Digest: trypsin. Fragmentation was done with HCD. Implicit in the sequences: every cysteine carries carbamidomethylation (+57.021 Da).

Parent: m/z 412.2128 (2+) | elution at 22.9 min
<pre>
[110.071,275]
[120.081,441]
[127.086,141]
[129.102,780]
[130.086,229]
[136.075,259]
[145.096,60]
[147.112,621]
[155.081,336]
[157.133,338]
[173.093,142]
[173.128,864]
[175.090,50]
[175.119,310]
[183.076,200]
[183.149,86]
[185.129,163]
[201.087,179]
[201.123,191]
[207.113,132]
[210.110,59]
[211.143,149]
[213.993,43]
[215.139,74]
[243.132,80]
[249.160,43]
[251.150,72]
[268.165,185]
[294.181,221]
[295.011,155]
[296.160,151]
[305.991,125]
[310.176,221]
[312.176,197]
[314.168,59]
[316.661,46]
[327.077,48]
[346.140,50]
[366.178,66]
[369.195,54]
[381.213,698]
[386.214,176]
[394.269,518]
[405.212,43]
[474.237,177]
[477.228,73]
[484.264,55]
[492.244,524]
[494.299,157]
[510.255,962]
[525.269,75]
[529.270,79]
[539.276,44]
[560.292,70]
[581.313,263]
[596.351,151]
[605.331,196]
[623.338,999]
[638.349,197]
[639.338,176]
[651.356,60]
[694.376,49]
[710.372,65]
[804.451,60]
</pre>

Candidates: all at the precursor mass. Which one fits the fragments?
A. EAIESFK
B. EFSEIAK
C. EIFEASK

A

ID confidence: 99%
Identified fragments:
120.081 → imm(F)
129.102 → y1-H2O
130.086 → y1-NH3
147.112 → y1
157.133 → int. AI-CO
173.093 → a2
183.076 → b2-H2O
185.129 → int. AI
201.087 → b2
215.139 → int. IE-CO
243.132 → int. IE
294.181 → y2
296.160 → b3-H2O
312.176 → y5++
314.168 → b3
381.213 → y3
492.244 → y4-H2O
510.255 → y4
605.331 → y5-H2O
623.338 → y5
694.376 → y6